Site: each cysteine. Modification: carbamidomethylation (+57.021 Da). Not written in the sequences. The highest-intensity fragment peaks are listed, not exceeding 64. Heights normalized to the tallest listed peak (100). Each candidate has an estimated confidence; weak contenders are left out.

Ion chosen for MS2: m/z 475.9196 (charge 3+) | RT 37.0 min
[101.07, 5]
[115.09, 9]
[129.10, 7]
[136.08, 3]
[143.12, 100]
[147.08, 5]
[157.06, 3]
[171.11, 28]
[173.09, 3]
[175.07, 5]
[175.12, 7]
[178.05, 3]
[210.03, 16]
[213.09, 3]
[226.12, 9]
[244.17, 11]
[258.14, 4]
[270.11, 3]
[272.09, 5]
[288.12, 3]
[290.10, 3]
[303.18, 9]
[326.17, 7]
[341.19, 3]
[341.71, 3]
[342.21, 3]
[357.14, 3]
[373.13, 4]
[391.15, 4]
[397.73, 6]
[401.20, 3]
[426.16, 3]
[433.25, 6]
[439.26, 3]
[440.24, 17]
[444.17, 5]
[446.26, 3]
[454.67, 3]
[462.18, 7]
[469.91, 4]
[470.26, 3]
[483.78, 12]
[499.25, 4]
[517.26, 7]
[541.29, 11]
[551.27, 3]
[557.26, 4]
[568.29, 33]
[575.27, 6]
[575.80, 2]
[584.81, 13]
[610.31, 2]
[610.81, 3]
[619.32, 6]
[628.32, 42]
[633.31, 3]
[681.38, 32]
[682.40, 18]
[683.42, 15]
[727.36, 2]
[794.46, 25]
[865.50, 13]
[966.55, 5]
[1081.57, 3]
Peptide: GLSSDTALIQHQR
How sure: 99%
Runners-up: none
Formula: C59H100N20O21 | Monoisotopic mass: 1424.7372 Da | Intensity explained: 72% | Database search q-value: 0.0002 | Protein's organism: Homo sapiens
Interpreted peaks:
  101.07 imm Q
  143.12 a2
  147.08 int(SS-CO)
  157.06 int(SS-H2O)
  171.11 b2
  173.09 int(TA)
  175.07 int(SS)
  175.12 y1
  258.14 b3
  270.11 int(DTA-H2O)
  272.09 int(SSD-H2O)
  288.12 int(DTA)
  290.10 int(SSD)
  303.18 y2
  341.19 y5++
  391.15 int(SSDT)
  397.73 y6++
  401.20 int(DTAL)
  433.25 y7++
  440.24 y3
  469.91 precursor-H2O+++
  483.78 y8++
  541.29 y9++
  551.27 y4-NH3
  568.29 y4
  575.80 y10-H2O++
  584.81 y10++
  619.32 y11-H2O++
  628.32 y11++
  681.38 y5
  727.36 b8-H2O
  794.46 y6
  865.50 y7
  966.55 y8
  1081.57 y9

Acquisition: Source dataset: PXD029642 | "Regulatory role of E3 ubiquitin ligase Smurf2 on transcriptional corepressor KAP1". The biological source of the sample is Homo sapiens. The sample: strain: HEK293T; material: cells; genotype: FLAG-KAP1 overexpression. Peptides were generated by digestion with trypsin. The mass spectrometer used was Q Exactive, with HCD as the fragmentation method.